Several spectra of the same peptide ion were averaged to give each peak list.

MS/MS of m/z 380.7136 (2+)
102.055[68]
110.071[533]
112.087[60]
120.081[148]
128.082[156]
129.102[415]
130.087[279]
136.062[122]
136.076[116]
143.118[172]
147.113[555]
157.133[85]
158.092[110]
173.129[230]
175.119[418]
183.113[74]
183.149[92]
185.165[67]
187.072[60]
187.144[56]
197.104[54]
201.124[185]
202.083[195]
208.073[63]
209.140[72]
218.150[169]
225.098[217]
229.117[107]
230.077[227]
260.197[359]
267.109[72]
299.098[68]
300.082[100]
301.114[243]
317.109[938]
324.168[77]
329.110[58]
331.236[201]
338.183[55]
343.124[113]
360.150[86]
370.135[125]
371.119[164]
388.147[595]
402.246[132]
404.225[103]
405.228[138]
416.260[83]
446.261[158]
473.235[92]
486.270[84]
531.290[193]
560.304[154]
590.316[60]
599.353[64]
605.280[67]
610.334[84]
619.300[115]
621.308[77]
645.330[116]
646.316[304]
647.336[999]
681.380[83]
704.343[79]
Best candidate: ISNDALK
Confidence: 0.99
Could also be: none
Order not fixed by the main ion series: none
Fragment assignments: 147.11 is y1, 260.20 is y2, 331.24 is y3, 446.26 is y4, 560.30 is y5, 647.34 is y6, 201.12 is b2, 129.10 is y1-18, 130.09 is y1-17, 183.11 is b2-18, 173.13 is a2, 299.10 is SND-18 internal, 301.11 is NDA internal, 317.11 is SND internal, 388.15 is SNDA internal

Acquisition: Species of origin: Escherichia coli. Spectra were acquired by HCD fragmentation.